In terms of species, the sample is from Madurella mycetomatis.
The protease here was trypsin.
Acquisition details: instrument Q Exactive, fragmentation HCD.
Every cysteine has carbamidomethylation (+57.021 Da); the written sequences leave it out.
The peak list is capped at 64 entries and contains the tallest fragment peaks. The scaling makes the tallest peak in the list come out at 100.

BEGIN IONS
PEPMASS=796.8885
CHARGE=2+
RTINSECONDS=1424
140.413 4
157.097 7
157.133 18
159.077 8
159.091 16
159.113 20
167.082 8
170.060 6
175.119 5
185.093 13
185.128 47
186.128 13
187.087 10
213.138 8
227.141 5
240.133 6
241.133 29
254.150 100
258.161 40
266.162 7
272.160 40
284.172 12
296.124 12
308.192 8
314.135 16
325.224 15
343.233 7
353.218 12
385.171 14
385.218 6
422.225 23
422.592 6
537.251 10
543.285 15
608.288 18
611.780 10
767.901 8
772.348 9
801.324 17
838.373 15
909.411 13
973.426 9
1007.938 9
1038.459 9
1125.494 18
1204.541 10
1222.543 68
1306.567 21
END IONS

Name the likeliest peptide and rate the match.
* LASVPSEATEADTSSK	confident

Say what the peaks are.
internal PS-CO (157.097), a2 (157.133), internal AS (159.077), internal PS-H2O (167.082), internal PS (185.093), b2 (185.128), b3-H2O (254.150), b3 (272.160), internal PSE-H2O (296.124), internal PSE (314.135), b4-H2O (353.218), internal PSEA (385.171), y4 (422.225), y5 (537.251), y6 (608.288), y12²⁺ (611.780), y8 (838.373), y9 (909.411), y10 (1038.459), y11 (1125.494), y12-H2O (1204.541), y12 (1222.543)

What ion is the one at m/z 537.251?
The ion y5 accounts for m/z 537.251: the last 5 residues (DTSSK), charge 1+.